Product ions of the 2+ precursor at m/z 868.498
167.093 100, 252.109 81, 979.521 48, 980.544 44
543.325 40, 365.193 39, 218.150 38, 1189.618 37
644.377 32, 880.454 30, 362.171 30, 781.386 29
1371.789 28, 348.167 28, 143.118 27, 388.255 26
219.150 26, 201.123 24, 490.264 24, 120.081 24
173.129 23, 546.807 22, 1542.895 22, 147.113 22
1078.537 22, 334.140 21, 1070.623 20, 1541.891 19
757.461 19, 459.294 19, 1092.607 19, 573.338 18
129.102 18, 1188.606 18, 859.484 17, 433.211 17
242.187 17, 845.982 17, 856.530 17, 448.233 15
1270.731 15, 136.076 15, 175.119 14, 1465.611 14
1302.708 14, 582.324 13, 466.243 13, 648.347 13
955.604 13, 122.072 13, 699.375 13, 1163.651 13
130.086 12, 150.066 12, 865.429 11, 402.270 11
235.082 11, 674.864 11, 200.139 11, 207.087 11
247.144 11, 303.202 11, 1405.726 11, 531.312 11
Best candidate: [+57.0215]-HGITSLDVVIANAGIAK, 55% / H[+57.0215]GITSLDVVIANAGIAK, 30%
Measured neutral mass: 1734.981 Da
Peak assignments (best match): 129.102 = y1-H2O, 130.086 = y1-NH3, 147.113 = y1, 167.093 = a1, 200.139 = y2-H2O, 201.123 = y2-NH3, 218.150 = y2, 252.109 = b2, 365.193 = b3, 388.255 = y4, 448.233 = b4-H2O, 459.294 = y5, 466.243 = b4, 490.264 = b9++, 546.807 = b10++, 573.338 = y6, 582.324 = b11++, 644.377 = y7, 648.347 = b6-H2O, 674.864 = b13++, 757.461 = y8, 781.386 = b7, 856.530 = y9, 859.484 = precursor-H2O++, 880.454 = b8, 955.604 = y10, 979.521 = b9, 1070.623 = y11, 1092.607 = b10, 1163.651 = b11, 1270.731 = y13, 1371.789 = y14, 1541.891 = y16, 1542.895 = y16 isotope

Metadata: The sample analysed here came from Verticillium dahliae JR2. Conditions of this sample: strain: JR2; material: mycelium; medium: simulated xylem medium (liquid); time: 2 days. Proteolytic enzyme: trypsin. For these measurements the instrument was Q Exactive HF and fragmentation was done by HCD.